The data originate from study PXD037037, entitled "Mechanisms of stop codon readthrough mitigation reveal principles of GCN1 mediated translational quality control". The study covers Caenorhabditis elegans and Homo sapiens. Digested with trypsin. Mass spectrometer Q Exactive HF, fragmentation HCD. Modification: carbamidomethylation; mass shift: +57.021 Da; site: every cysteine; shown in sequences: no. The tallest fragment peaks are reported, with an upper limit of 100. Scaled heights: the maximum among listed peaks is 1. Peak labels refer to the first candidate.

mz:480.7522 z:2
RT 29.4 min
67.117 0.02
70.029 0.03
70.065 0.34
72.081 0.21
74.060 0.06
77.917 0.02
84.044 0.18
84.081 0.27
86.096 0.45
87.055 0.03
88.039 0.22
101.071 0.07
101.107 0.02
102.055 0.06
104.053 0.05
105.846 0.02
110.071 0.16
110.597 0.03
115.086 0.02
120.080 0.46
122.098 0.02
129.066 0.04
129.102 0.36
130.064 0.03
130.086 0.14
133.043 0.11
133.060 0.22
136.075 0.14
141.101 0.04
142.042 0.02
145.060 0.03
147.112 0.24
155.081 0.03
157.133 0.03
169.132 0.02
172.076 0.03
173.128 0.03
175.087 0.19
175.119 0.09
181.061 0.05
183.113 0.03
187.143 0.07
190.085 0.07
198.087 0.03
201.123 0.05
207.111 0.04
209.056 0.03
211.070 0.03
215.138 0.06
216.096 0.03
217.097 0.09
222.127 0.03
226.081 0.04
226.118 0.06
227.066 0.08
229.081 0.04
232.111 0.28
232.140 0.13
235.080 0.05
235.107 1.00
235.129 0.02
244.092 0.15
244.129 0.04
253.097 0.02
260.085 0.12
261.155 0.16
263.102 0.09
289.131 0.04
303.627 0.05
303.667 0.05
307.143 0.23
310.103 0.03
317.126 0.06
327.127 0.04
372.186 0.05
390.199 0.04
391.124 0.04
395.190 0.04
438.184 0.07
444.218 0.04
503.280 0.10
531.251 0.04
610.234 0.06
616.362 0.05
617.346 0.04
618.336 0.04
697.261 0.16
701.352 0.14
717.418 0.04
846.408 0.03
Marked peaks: 147.112: y1, 261.155: y2, 390.199: y3, 503.280: y4, 616.362: y5, 717.418: y6, 244.092: b2, 129.102: y1-H2O, 130.086: y1-NH3, 244.129: y2-NH3, 372.186: y3-H2O, 226.081: b2-H2O, 227.066: b2-NH3, 327.127: b3-H2O, 88.039: a1, 216.096: a2, 74.060: imm(T), 84.044: imm(E-H2O), 84.081: imm(K-NH3), 86.096: imm(L/I), 87.055: imm(N), 101.071: imm(Q), 101.107: imm(K), 102.055: imm(E)
Top candidate: DQTILENK 99%
From protein: Coiled-coil domain-containing protein 14 (CCDC14, Q49A88) | Residues: 577-584 | Taxon: Homo sapiens | Neutral mass: 959.490 Da